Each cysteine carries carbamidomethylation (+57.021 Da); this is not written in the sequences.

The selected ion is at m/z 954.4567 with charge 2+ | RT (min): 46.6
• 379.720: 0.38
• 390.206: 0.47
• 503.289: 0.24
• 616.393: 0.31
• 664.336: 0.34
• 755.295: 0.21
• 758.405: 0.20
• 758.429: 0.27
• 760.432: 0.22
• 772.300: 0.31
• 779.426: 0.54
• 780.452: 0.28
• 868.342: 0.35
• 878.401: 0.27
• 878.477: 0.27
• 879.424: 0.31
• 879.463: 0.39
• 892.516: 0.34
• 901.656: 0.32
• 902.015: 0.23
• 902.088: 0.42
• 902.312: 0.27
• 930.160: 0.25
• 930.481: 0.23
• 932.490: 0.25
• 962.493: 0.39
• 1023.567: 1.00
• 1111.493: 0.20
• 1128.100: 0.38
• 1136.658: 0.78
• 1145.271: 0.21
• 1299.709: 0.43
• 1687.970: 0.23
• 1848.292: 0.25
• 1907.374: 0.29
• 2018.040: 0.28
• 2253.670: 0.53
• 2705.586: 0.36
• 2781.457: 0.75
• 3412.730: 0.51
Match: TDYDNYIMIYLINEK [90%]
Modified residues: none | Error: -1.8 ppm | Intensity explained: 33% | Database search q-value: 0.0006 | Source protein: Major urinary protein 21 (Mup21, Q80YX8) | Protein positions: 114-128 | Taxon: Mus musculus | Observed mass: 1906.899 Da
Annotated peaks:
y3+ 390.206
y4+ 503.289
b6+ 772.300
y6+ 779.426
b7-NH3+ 868.342
y7+ 892.516
y8+ 1023.567
b9-H2O+ 1111.493
y9+ 1136.658
y10+ 1299.709

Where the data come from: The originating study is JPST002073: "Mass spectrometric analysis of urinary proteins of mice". The sample comes from Mus musculus. Protein digestion was performed with trypsin. Measured on TripleTOF 5600.